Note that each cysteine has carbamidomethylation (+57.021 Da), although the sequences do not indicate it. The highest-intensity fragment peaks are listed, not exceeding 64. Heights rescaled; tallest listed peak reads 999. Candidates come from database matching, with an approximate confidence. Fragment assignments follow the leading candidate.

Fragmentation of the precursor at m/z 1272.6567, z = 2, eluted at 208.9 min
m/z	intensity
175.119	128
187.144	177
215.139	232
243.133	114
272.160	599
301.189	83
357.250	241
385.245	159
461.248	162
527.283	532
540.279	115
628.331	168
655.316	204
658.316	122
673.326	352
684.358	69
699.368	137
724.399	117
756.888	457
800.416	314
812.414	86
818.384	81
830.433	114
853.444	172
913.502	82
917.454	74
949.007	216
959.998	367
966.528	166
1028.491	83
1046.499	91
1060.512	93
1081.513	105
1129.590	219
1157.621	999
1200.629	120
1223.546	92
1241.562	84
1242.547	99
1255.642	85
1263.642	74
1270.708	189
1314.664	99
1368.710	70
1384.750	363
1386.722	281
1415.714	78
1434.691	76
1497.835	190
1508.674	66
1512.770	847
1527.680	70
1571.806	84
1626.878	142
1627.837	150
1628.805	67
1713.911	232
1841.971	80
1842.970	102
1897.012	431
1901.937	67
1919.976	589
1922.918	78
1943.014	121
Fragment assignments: y3 +GPK at 301.189, y5 +PE at 527.283, y6 +T at 628.331, y7 +A at 699.368, y8 +T at 800.416, y9 +I at 913.502, y11 +PF at 1157.621, y12 +L at 1270.708, y13 +N at 1384.750, y14 +I at 1497.835, y15 +E at 1626.878, y16 +S at 1713.911, y17 +Q at 1841.971, y18 +T at 1943.014, b2 +IE at 243.133, b8 at 830.433, b9 +S at 917.454, b10 +E at 1046.499, b13 +INL at 1386.722, b7-H2O at 684.358, b8-H2O at 812.414, b10-H2O at 1028.491, b13-H2O at 1368.710, a2 at 215.139, y17 M+1 at 1842.970
Possible sequences:
1) IELSSATQSEINLPFITATPEGPK isolated at M+1 (probable, 90%)
PTMs: none
Calculated monoisotopic mass: 2542.3166 Da
Bond coverage: 15 of 23
Residues whose order the peaks leave open: I1-E2, L3-A6, P14-F15, P20-E21, G22-K24

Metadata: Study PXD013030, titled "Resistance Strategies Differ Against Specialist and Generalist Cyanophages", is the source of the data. Sample conditions: organism: Synechococcus; treatment: cyanophage infection. enzyme=trypsin. Instrument and fragmentation method: Q Exactive, HCD.